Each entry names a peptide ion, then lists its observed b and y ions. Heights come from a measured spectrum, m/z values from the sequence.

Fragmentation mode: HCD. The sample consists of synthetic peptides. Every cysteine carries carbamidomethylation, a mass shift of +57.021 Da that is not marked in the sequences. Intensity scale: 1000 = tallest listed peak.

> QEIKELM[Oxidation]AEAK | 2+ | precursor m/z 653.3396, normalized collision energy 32
1177.613 | 44 (y10)
1159.566 | 38 (b10)
1088.529 | 41 (b9)
1048.571 | 376 (y9)
959.487 | 18 (b8)
935.487 | 543 (y8)
888.450 | 13 (b7)
807.392 | 660 (y7)
741.414 | 49 (b6)
678.349 | 352 (y6)
628.330 | 46 (b5)
589.310 | 127 (y10(2+))
565.265 | 186 (y5)
524.789 | 254 (y9(2+))
499.287 | 18 (b4)
480.247 | 12 (b8(2+))
468.247 | 276 (y8(2+))
418.230 | 212 (y4)
371.193 | 192 (b3)
347.193 | 126 (y3)
258.108 | 677 (b2)
218.150 | 1000 (y2)
147.113 | 511 (y1)

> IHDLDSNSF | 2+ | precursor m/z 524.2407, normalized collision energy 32
882.395 | 240 (b8)
795.363 | 470 (b7)
682.304 | 116 (y6)
681.320 | 298 (b6)
594.288 | 573 (b5)
569.220 | 16 (y5)
479.261 | 222 (b4)
441.701 | 70 (b8(2+))
398.185 | 23 (b7(2+))
366.177 | 463 (b3)
341.164 | 29 (b6(2+))
297.648 | 40 (b5(2+))
253.118 | 526 (y2)
251.150 | 564 (b2)
166.086 | 1000 (y1)

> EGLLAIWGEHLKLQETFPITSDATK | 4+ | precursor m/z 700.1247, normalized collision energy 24
1209.600 | 25 (y11)
1101.066 | 27 (y19(2+))
1008.026 | 36 (y18(2+))
983.525 | 40 (b17(2+))
979.515 | 49 (y17(2+))
979.509 | 49 (y9)
914.994 | 30 (y16(2+))
846.464 | 26 (y15(2+))
840.461 | 20 (b8)
833.448 | 633 (y22(3+))
832.441 | 716 (y8)
795.753 | 696 (y21(3+))
789.922 | 25 (y14(2+))
772.074 | 426 (y20(3+))
735.388 | 244 (y7)
734.379 | 292 (y19(3+))
688.370 | 23 (b18(3+))
672.353 | 189 (y18(3+))
622.304 | 490 (y6)
597.361 | 26 (b6)
521.257 | 76 (y5)
490.258 | 88 (y9(2+))
484.277 | 23 (b5)
434.225 | 21 (y4)
416.724 | 1000 (y8(2+))
413.239 | 31 (b4)
319.198 | 18 (y3)
311.656 | 28 (y6(2+))
300.155 | 99 (b3)
187.071 | 82 (b2)
147.113 | 69 (y1)

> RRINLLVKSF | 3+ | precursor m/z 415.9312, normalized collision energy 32
865.573 | 83 (b7)
766.505 | 176 (b6)
653.421 | 54 (b5)
540.854 | 110 (b9(2+))
497.338 | 1000 (b8(2+))
480.282 | 57 (y4)
433.290 | 563 (b7(2+))
383.756 | 881 (b6(2+))
381.213 | 64 (y3)
327.214 | 203 (b5(2+))
313.210 | 295 (b2)
270.672 | 44 (b4(2+))
253.118 | 407 (y2)
166.086 | 990 (y1)
157.108 | 40 (b2(2+))

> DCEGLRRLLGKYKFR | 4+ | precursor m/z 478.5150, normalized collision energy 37
1024.630 | 23 (y8)
798.462 | 91 (y6)
741.441 | 36 (y5)
731.385 | 53 (b12(2+))
649.854 | 649 (b11(2+))
613.346 | 438 (y4)
599.342 | 409 (y14(3+))
585.806 | 73 (b10(2+))
579.647 | 29 (b14(3+))
545.998 | 521 (y13(3+))
530.624 | 104 (b13(3+))
512.819 | 129 (y8(2+))
502.984 | 294 (y12(3+))
500.753 | 27 (b8(2+))
487.926 | 75 (b12(3+))
456.277 | 73 (y7(2+))
450.282 | 1000 (y3)
444.211 | 47 (b7(2+))
399.735 | 70 (y6(2+))
371.224 | 28 (y5(2+))
322.187 | 964 (y2)
307.176 | 261 (y4(2+))
276.065 | 133 (b2)
225.645 | 93 (y3(2+))
205.120 | 70 (y4(3+))
175.119 | 542 (y1)

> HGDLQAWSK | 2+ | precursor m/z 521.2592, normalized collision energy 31
904.452 | 612 (y8)
895.406 | 206 (b8)
847.431 | 171 (y7)
808.374 | 327 (b7)
622.294 | 713 (b6)
619.320 | 122 (y5)
551.257 | 335 (b5)
491.261 | 197 (y4)
448.206 | 59 (b8(2+))
423.199 | 173 (b4)
420.224 | 302 (y3)
310.115 | 184 (b3)
234.145 | 874 (y2)
212.103 | 138 (b4(2+))
195.088 | 415 (b2)
147.113 | 1000 (y1)

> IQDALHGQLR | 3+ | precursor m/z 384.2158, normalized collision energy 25
723.426 | 125 (y6)
610.342 | 606 (y5)
519.278 | 684 (y9(2+))
473.283 | 962 (y4)
455.249 | 1000 (y8(2+))
428.214 | 57 (b4)
416.262 | 71 (y3)
397.735 | 251 (y7(2+))
362.217 | 285 (y6(2+))
357.177 | 87 (b3)
305.675 | 789 (y5(2+))
288.203 | 155 (y2)
242.150 | 163 (b2)
175.119 | 313 (y1)

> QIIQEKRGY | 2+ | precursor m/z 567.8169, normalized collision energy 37
1006.568 | 69 (y8)
893.484 | 1000 (y7)
780.400 | 778 (y6)
740.430 | 3 (b6)
652.341 | 439 (y5)
523.299 | 488 (y4)
503.788 | 24 (y8(2+))
477.280 | 79 (b8(2+))
448.769 | 3 (b7(2+))
447.246 | 144 (y7(2+))
395.204 | 144 (y3)
390.704 | 41 (y6(2+))
355.234 | 44 (b3)
326.674 | 3 (y5(2+))
262.153 | 5 (y4(2+))
242.150 | 282 (b2)
239.103 | 15 (y2)
182.081 | 20 (y1)

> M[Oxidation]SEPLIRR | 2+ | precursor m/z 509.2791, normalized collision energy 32
870.516 | 27 (y7)
843.439 | 70 (b7)
783.484 | 35 (y6)
687.338 | 8 (b6)
654.441 | 301 (y5)
574.254 | 18 (b5)
557.388 | 22 (y4)
444.304 | 45 (y3)
435.761 | 107 (y7(2+))
392.245 | 97 (y6(2+))
364.117 | 183 (b3)
331.220 | 46 (y2)
327.724 | 1000 (y5(2+))
235.075 | 215 (b2)
175.119 | 416 (y1)

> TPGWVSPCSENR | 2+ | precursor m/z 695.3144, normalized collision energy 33
1191.521 | 302 (y10)
1134.500 | 94 (y9)
948.420 | 748 (y8)
849.352 | 1000 (y7)
762.320 | 584 (y6)
644.791 | 263 (y11(2+))
628.309 | 56 (b6)
541.277 | 104 (b5)
505.237 | 40 (y4)
442.208 | 208 (b4)
425.180 | 53 (y7(2+))
381.664 | 67 (y6(2+))
289.162 | 169 (y2)
256.129 | 288 (b3)
199.108 | 323 (b2)
175.119 | 322 (y1)

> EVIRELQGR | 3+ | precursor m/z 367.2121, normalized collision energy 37
627.346 | 15 (b5)
602.326 | 441 (y5)
498.303 | 69 (b4)
485.793 | 91 (y8(2+))
473.283 | 341 (y4)
436.259 | 801 (y7(2+))
379.717 | 610 (y6(2+))
370.719 | 136 (b6(2+))
360.199 | 1000 (y3)
232.140 | 822 (y2)
229.118 | 20 (b2)
175.119 | 772 (y1)

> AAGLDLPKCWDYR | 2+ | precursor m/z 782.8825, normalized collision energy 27
1252.578 | 168 (y9)
1227.583 | 477 (b11)
1137.551 | 107 (y8)
1024.467 | 777 (y7)
927.414 | 48 (y6)
799.319 | 106 (y5)
747.364 | 97 (y12(2+))
711.845 | 136 (y11(2+))
626.793 | 47 (y9(2+))
569.279 | 113 (y8(2+))
541.298 | 113 (b6)
512.737 | 72 (y7(2+))
428.214 | 221 (b5)
338.182 | 1000 (y2)
313.187 | 53 (b4)
200.103 | 63 (b3)
175.119 | 55 (y1)
143.081 | 27 (b2)

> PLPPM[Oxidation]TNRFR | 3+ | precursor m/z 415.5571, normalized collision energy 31
937.467 | 19 (y7)
840.414 | 8 (y6)
693.379 | 27 (y5)
592.331 | 9 (y4)
574.306 | 98 (y9(2+))
517.764 | 1000 (y8(2+))
469.237 | 489 (y7(2+))
420.711 | 19 (y6(2+))
347.193 | 19 (y5(2+))
322.187 | 32 (y2)
296.669 | 10 (y4(2+))
211.144 | 209 (b2)
175.119 | 156 (y1)

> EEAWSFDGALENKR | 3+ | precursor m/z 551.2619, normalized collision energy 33
1136.569 | 169 (y10)
1049.537 | 108 (y9)
902.469 | 524 (y8)
787.442 | 345 (y7)
730.421 | 132 (y6)
697.347 | 163 (y12(2+))
661.828 | 205 (y11(2+))
659.383 | 267 (y5)
568.788 | 1000 (y10(2+))
546.299 | 298 (y4)
525.272 | 406 (y9(2+))
451.738 | 316 (y8(2+))
417.257 | 114 (y3)
394.225 | 328 (y7(2+))
365.714 | 64 (y6(2+))
330.195 | 41 (y5(2+))
330.130 | 47 (b3)
303.214 | 44 (y2)
259.092 | 230 (b2)
175.119 | 262 (y1)